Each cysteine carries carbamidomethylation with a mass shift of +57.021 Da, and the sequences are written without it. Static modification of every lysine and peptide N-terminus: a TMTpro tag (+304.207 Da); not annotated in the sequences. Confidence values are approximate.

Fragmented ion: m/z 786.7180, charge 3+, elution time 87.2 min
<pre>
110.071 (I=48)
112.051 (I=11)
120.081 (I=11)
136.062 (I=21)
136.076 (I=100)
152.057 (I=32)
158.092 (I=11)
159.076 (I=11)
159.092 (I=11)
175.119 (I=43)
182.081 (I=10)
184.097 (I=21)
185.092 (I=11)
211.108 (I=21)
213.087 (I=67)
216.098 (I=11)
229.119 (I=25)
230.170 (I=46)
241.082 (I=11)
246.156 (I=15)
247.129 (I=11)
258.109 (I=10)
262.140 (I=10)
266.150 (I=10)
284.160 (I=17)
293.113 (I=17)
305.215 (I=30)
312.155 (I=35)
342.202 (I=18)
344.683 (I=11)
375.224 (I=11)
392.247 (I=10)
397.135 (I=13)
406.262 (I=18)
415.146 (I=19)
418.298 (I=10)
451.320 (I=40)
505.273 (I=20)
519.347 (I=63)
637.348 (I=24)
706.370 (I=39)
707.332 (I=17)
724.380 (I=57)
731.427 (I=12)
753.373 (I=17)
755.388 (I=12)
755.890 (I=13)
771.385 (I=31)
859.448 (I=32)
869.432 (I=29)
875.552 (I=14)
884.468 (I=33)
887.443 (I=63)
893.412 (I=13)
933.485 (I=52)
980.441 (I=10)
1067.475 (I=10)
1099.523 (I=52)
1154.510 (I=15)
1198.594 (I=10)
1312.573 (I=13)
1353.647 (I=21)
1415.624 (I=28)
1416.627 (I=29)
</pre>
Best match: TIPDSDISASSSWSDSTAAR [high, 99%]
Modified residues: only the fixed ones; Precursor error: +0.6 ppm; Bond coverage: 13 of 19; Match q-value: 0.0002; Protein match: Epithelial discoidin domain-containing receptor 1 (DDR1, Q08345); Location: 41-60
Assignments:
- y1-17, 158.09
- immonium W, 159.09
- y1, 175.12
- y2, 246.16
- intact tag, 305.22
- b1, 406.26
- int PDSD, 415.15
- y5, 505.27
- b2, 519.35
- y7, 707.33
- b4, 731.43
- y8, 893.41
- b6, 933.49
- y9, 980.44
- y10, 1067.48
- y11, 1154.51
- y13, 1312.57

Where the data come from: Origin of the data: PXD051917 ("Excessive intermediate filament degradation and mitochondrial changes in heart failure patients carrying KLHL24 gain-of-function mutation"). Origin (species): Homo sapiens. Proteins were subjected to digestion with trypsin. MS2 spectra: HCD, acquired on Orbitrap Exploris 480.